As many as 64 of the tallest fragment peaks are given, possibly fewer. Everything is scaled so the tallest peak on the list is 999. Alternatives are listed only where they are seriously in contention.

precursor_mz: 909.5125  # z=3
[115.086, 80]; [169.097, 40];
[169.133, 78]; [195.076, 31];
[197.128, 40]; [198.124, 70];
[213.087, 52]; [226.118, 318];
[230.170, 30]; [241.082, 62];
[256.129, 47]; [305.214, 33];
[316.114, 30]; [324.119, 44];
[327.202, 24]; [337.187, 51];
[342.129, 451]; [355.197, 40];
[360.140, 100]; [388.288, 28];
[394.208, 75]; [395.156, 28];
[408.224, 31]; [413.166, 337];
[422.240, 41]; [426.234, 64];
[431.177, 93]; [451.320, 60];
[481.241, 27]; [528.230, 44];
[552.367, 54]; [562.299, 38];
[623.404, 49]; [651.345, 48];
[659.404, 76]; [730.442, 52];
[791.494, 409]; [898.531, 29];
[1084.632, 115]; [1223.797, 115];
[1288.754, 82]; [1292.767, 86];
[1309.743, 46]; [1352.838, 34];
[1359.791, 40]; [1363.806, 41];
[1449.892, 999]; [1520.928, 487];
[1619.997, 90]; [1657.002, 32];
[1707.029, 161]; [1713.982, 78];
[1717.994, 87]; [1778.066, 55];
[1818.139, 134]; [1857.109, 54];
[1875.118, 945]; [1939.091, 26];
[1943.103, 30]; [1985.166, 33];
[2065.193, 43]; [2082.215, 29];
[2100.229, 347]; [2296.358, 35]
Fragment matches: 451.320: y1 +K[+304.2071] | 552.367: y2 +T | 623.404: y3 +A | 791.494: y5 +PA | 1223.797: y6 +K[+304.2071] | 1352.838: y7 +E | 1449.892: y8 +P | 1520.928: y9 +A | 1619.997: y10 +V | 1707.029: y11 +S | 1778.066: y12 +A | 1875.118: y13 +P | 2100.229: y15 +PQ | 2296.358: y17 +PV | 360.140: b3 +[+42.0106]-SET | 431.177: b4 +A | 528.230: b5 +P | 1857.109: y13-H2O | 1985.166: y14-H2O | 2082.215: y15-H2O | 241.082: b2-H2O | 342.129: b3-H2O | 413.166: b4-H2O | 169.097: int AP | 169.133: int PV-CO | 197.128: int PV | 198.124: int PQ-CO | 226.118: int PQ | 256.129: int PAS | 355.197: int PASV | 394.208: int PQPA | 422.240: int PVPQ | 426.234: int PASVA | 481.241: int PQPAS | 659.404: int PEK[+304.2071] | 730.442: int APEK[+304.2071] | 898.531: int PEK[+304.2071]PAA | 305.214: tag ion
Best candidate: [+42.0106]-SETAPVPQPASVAPEK[+304.2071]PAATK[+304.2071]
ID confidence: 99%
Modifications: acetylation on the N-terminus, a TMTpro tag on K16 and a TMTpro tag on K21
Calculated monoisotopic mass: 2725.5147 Da
Error: +0.3 ppm
Share of listed intensity explained: 82%
Bonds covered: 16 of 20
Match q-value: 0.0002
From protein: Histone H1.1 (H1-1, D4A3K5)
Protein positions: 2-22
Taxon: Rattus norvegicus
Precursor neutral mass: 2725.516 Da

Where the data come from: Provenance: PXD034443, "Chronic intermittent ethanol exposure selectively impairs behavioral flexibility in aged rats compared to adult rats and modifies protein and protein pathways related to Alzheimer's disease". The sample comes from Rattus norvegicus. The proteins underwent trypsin digestion. Acquisition instrument: Q Exactive HF.